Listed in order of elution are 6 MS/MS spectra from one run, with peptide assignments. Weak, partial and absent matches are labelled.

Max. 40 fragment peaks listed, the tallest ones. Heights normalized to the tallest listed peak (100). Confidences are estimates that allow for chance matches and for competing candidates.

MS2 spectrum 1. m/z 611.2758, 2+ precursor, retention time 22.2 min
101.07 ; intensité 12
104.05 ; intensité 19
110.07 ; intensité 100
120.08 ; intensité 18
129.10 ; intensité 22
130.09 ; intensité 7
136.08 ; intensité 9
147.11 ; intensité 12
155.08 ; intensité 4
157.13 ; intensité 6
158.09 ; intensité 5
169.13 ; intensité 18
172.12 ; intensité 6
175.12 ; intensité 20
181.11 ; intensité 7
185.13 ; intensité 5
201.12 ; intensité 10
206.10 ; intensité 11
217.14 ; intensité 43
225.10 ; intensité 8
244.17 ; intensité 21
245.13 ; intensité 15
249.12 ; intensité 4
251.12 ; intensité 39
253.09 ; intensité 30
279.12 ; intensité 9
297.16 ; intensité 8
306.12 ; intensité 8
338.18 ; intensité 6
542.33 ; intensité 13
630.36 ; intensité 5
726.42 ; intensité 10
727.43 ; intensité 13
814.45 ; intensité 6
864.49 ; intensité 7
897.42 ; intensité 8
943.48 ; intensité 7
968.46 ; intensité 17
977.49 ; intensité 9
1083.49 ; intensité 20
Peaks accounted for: 101.07 is Imm-Q, 110.07 is Imm-H, 120.08 is Imm-F, 158.09 is y1-NH3, 175.12 is y1, 225.10 is a2, 253.09 is b2, 306.12 is b3-H2O, 897.42 is y7, 968.46 is y8, 1083.49 is y9
Matches: {"HDASSFSQWR isolated at M+1": "good, 85%", "something unlisted": "speculative, 15%"}
Calculated monoisotopic mass: 1219.5370 Da; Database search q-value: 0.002

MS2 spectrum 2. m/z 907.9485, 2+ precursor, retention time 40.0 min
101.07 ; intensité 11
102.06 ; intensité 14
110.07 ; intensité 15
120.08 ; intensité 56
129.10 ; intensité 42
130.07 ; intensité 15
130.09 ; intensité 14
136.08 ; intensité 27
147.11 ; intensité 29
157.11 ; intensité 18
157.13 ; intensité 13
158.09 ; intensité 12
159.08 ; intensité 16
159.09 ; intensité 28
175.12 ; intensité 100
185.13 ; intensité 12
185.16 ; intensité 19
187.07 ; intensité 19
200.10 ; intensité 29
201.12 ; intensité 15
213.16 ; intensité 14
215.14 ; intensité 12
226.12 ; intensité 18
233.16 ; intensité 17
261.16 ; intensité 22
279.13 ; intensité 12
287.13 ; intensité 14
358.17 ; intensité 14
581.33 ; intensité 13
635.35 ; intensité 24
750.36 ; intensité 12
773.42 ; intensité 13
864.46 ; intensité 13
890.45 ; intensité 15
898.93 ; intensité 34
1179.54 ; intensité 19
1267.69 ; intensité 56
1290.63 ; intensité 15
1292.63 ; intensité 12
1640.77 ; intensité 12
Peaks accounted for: 102.06 is Imm-E, 120.08 is Imm-F, 136.08 is Imm-Y, 157.11 is y1-H2O, 158.09 is y1-NH3, 175.12 is y1, 233.16 is internal-LF-CO, 261.16 is internal-LF, 287.13 is y2-NH3, 358.17 is y3-NH3, 635.35 is y5, 750.36 is b6, 898.93 is precursor-NH3^2, 1179.54 is b10, 1290.63 is y11, 1292.63 is b11, 1640.77 is y14-NH3
Matches: {"RYGFPENSVELFAER isolated at M+1": "good, 90%"}
Calculated monoisotopic mass: 1812.8795 Da; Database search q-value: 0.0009

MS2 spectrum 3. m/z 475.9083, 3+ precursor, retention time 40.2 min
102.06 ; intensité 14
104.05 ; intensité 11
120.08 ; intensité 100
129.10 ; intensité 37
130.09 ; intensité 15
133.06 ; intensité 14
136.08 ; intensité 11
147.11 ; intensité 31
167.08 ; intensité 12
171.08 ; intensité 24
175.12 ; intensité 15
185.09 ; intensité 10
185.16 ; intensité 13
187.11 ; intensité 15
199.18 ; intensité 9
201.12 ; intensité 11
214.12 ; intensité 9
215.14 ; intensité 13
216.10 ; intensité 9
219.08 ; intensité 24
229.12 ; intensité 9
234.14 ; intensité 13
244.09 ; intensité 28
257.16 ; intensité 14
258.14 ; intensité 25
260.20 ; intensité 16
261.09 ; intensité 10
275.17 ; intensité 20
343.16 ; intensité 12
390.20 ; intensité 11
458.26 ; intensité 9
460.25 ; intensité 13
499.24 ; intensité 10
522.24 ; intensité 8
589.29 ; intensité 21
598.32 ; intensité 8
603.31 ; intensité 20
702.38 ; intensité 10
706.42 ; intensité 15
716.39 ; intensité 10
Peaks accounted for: 102.06 is a1, 104.05 is Imm-M, 120.08 is Imm-F, 129.10 is y1-H2O, 130.09 is y1-NH3, 147.11 is y1, 257.16 is y2-H2O, 258.14 is y2-NH3, 261.09 is b2, 275.17 is y2, 460.25 is y4, 589.29 is y5, 702.38 is y6
Matches: {"EMITTFLEANQK isolated at M+1": "firm, 99%"}
Calculated monoisotopic mass: 1423.7017 Da; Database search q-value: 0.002

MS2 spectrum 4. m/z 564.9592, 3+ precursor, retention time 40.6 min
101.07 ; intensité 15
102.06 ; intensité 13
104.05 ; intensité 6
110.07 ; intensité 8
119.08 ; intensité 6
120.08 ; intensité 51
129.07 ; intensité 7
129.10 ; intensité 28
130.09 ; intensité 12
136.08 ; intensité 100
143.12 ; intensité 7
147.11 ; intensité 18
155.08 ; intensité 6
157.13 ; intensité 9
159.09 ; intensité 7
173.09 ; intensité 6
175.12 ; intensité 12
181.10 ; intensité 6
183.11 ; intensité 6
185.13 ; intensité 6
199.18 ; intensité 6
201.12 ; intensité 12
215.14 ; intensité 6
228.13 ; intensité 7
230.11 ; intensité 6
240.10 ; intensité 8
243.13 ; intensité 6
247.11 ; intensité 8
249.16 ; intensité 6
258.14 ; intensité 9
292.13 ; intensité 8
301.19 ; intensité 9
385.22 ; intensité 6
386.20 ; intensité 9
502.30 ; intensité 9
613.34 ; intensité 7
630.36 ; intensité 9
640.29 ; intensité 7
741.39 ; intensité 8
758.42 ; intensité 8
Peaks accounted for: 101.07 is a1, 102.06 is Imm-E, 129.10 is y1-H2O, 130.09 is y1-NH3, 136.08 is Imm-Y, 147.11 is y1, 157.13 is internal-AL-CO, 185.13 is internal-AL, 215.14 is internal-EI-CO, 228.13 is internal-QV, 243.13 is internal-EI, 258.14 is y2-NH3, 292.13 is internal-YQ, 385.22 is y3-H2O, 386.20 is y3-NH3, 502.30 is y4, 613.34 is y5-NH3, 630.36 is y5, 640.29 is b6-H2O, 741.39 is y6-NH3, 758.42 is y6
Matches: {"QSEIEALYQQVQQK isolated at M+1": "good, 90%"}
Calculated monoisotopic mass: 1690.8526 Da; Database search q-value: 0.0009

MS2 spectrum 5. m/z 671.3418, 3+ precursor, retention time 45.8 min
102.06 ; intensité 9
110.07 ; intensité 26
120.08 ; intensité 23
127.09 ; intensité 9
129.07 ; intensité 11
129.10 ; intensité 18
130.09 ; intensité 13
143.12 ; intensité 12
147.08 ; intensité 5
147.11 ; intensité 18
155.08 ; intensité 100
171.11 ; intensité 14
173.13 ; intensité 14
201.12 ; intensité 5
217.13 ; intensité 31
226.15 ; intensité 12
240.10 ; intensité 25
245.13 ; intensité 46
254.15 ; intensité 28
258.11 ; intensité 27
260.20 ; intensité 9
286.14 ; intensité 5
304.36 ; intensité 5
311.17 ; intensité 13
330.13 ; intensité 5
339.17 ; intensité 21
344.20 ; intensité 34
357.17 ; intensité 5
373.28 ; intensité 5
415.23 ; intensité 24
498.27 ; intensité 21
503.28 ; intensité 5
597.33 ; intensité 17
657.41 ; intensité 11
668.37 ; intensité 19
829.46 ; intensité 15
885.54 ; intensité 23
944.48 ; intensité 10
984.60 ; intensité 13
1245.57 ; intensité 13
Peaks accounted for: 110.07 is Imm-H, 120.08 is Imm-F, 127.09 is a2, 129.10 is y1-H2O, 130.09 is y1-NH3, 143.12 is internal-VA-CO, 147.11 is y1, 155.08 is b2, 171.11 is internal-VA, 217.13 is internal-PF-CO, 226.15 is a3, 245.13 is internal-PF, 254.15 is b3, 260.20 is y2, 286.14 is internal-AVD, 330.13 is internal-VDD, 344.20 is internal-VPF, 373.28 is y3, 415.23 is y7^2, 498.27 is b5, 597.33 is b6, 657.41 is y5, 668.37 is b7, 829.46 is y7, 944.48 is y8, 1245.57 is y11
Matches: {"PGVPFVAVDDADGDFHILK": "firm, 99%"}
Calculated monoisotopic mass: 2011.0051 Da; Precursor mass error: -0.8 ppm; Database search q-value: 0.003

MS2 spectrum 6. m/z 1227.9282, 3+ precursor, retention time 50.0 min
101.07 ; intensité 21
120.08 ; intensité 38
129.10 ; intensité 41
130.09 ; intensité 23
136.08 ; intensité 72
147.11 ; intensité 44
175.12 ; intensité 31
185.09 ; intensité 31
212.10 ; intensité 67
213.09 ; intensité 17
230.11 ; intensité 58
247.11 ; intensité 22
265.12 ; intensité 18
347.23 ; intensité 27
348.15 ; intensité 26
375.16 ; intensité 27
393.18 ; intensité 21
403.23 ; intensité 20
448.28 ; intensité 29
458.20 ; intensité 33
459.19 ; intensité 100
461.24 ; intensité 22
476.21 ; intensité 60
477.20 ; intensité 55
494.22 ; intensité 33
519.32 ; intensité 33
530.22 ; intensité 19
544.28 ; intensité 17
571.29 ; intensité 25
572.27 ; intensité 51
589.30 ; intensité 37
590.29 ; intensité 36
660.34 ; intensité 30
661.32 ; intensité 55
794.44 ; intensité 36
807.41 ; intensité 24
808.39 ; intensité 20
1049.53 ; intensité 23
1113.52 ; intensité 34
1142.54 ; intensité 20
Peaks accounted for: 101.07 is a1, 120.08 is Imm-F, 129.10 is y1-H2O, 130.09 is y1-NH3, 136.08 is Imm-Y, 147.11 is y1, 185.09 is internal-SP, 212.10 is b2-H2O, 213.09 is b2-NH3, 230.11 is b2, 247.11 is internal-TY-H2O, 265.12 is internal-TY, 347.23 is y3, 375.16 is b3-H2O, 393.18 is b3, 448.28 is y4, 476.21 is b4-H2O, 477.20 is b4-NH3, 494.22 is b4, 519.32 is y5, 589.30 is b5-H2O, 590.29 is b5-NH3, 660.34 is b6-H2O, 661.32 is b6-NH3, 794.44 is y7, 807.41 is b7-H2O, 808.39 is b7-NH3, 1049.53 is y10-CH4SO, 1113.52 is y10, 1142.54 is y20^2
Matches: {"QTYTIAFVEGSLSPNPITFKEEDGM(+15.99)DFQATTVK isolated at M+1": "tentative, 45%", "QTYTIAFVEGSLSPNPLTFKEEDGM(+15.99)DFQATTVK isolated at M+1": "tentative, 45%"}

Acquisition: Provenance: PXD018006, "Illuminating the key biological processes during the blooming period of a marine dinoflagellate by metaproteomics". Sample origin: Prorocentrum donghaiense. Trypsin digestion, Strata-X C18 desalting, high-pH reversed-phase fractionation into 10 fractions, each analysed twice by nano-LC-MS/MS on a Q Exactive HF, data-dependent top-30 acquisition, label-free. Recorded for this sample: material: cells (field phytoplankton); setting: coastal sea, dinoflagellate bloom area; extract: tryptic peptides, high-pH reversed-phase fraction. Peptides were generated by digestion with trypsin. Note that the data were acquired on Q Exactive HF with HCD fragmentation.